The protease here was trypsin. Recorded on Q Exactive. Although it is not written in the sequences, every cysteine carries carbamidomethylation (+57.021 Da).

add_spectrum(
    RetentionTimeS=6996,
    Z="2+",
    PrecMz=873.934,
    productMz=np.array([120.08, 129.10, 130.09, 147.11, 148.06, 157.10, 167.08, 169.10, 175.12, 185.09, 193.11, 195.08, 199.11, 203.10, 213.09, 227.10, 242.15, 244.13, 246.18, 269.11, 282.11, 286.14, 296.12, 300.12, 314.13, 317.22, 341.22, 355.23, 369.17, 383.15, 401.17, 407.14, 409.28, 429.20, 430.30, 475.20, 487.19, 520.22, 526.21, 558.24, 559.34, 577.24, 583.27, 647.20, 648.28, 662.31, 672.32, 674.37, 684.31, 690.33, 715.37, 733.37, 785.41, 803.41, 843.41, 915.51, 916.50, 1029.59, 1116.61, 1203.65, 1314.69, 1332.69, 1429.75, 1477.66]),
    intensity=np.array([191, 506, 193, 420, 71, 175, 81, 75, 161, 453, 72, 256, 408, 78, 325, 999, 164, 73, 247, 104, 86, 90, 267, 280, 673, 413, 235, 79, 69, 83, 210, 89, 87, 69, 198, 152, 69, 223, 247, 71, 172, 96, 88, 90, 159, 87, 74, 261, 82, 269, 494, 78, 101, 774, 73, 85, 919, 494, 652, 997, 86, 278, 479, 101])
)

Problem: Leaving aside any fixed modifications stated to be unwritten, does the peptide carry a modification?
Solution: Yes, specifically deamidation on Q10.

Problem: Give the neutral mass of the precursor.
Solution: The neutral mass is 1745.853 Da, from (m/z − 1.00728) × 2.

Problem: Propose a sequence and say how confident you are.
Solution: ETSPESSLIQ(+0.98)DEIAVK
Confidence: 99%

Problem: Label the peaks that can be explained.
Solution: [(129.10, "y1-H2O"), (130.09, "y1-NH3"), (147.11, "y1"), (157.10, "internal SP-CO"), (167.08, "internal SP-H2O"), (185.09, "internal SP"), (199.11, "internal PE-CO"), (203.10, "a2"), (213.09, "b2-H2O"), (227.10, "internal PE"), (246.18, "y2"), (286.14, "internal TSP"), (296.12, "internal SPE-H2O"), (300.12, "b3-H2O"), (314.13, "internal SPE"), (317.22, "y3"), (401.17, "internal SPES"), (429.20, "internal DEIA"), (430.30, "y4"), (526.21, "b5-H2O"), (559.34, "y5"), (674.37, "y6"), (715.37, "y13^2+"), (785.41, "y7-H2O"), (803.41, "y7"), (916.50, "y8"), (1029.59, "y9"), (1116.61, "y10"), (1203.65, "y11"), (1314.69, "y12-H2O"), (1332.69, "y12"), (1429.75, "y13")]

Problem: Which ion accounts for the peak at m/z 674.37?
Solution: m/z 674.37 = y6; the last 6 residues (DEIAVK), charge 1+.

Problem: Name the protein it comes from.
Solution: Microtubule-associated protein (MAP2, F6Y384, Macaca mulatta), residues 1153 to 1168 (other genes whose proteins hold it: 1).

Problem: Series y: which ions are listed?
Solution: y1, y2, y3, y4, y5, y6, y7, y8, y9, y10, y11, y12 and y13.

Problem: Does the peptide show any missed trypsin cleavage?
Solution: None present.